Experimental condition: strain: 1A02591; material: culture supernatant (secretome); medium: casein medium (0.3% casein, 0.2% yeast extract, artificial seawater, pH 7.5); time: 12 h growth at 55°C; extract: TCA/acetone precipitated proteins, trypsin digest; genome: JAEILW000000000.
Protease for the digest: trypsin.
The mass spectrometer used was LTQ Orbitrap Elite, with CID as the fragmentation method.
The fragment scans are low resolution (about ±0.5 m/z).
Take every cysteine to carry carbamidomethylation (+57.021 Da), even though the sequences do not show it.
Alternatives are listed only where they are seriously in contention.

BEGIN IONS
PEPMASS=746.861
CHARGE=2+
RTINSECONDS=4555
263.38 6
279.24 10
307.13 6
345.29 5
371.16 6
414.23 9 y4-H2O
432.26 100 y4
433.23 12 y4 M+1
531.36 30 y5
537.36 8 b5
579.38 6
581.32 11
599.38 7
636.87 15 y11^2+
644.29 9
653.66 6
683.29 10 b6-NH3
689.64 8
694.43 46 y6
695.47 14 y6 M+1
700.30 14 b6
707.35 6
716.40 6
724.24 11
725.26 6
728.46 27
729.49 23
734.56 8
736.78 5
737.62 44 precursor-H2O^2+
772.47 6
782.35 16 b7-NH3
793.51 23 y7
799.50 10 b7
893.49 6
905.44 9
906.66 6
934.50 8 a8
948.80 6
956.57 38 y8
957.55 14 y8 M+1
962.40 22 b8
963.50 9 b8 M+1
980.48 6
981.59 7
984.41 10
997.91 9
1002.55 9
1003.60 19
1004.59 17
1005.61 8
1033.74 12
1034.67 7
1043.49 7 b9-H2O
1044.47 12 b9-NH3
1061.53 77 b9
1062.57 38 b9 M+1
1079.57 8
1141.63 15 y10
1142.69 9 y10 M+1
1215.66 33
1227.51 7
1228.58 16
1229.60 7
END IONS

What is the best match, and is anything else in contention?
GYMGQYVYVPTSK
ID confidence: almost certain

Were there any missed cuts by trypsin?
Count: 0.

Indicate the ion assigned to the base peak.
m/z 432.26 is assigned as y4, that is, the last 4 residues (PTSK), charge 1+.

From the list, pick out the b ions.
b5, b6, b7, b8 and b9.

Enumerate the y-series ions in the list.
y4, y5, y6, y7, y8, y10 and y11.